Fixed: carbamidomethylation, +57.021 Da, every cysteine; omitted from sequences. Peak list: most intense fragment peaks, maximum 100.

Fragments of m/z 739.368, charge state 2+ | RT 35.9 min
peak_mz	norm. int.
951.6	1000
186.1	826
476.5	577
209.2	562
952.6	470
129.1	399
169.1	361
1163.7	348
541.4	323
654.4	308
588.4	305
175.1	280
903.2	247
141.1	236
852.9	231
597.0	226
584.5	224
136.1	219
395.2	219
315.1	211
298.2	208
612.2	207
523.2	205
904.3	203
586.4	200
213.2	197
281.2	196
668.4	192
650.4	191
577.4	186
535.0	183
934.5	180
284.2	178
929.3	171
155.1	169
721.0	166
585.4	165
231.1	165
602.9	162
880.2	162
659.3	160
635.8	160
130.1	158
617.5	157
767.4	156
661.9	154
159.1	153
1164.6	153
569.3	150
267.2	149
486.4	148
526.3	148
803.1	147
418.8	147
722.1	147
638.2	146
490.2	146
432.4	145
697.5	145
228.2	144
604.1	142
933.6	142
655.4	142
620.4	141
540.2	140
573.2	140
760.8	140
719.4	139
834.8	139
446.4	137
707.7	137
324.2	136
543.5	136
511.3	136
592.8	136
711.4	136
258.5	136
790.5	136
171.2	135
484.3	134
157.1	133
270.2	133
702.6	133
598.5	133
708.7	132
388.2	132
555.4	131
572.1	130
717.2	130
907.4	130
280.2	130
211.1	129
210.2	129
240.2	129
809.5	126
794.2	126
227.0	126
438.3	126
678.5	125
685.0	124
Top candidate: GQEPDPSLLEQHK
ID confidence: high
Modified residues: none
Monoisotopic mass: 1476.7209 Da
Share of listed intensity explained: 32%
Cleavages seen: 7 of 12
Protein's organism: Mus musculus
Observed mass: 1476.721 Da
Marked peaks:
129.1 → y1-H2O+
169.1 → b2-NH3+
186.1 → b2+
267.2 → y2-NH3+
284.2 → y2+
298.2 → b3-NH3+
315.1 → b3+
395.2 → b4-NH3+
476.5 → y8++
541.4 → y4+
654.4 → y5+
655.4 → y5+ M+1
711.4 → b7+
767.4 → y6+
933.6 → y8-H2O+
951.6 → y8+
952.6 → y8+ M+1
1163.7 → y10+
1164.6 → y10+ M+1

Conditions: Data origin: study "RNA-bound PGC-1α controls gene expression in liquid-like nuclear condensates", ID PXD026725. In terms of species, the sample is from Mus musculus. Digest: trypsin. MS2 resolution: low (0.5 m/z tolerance).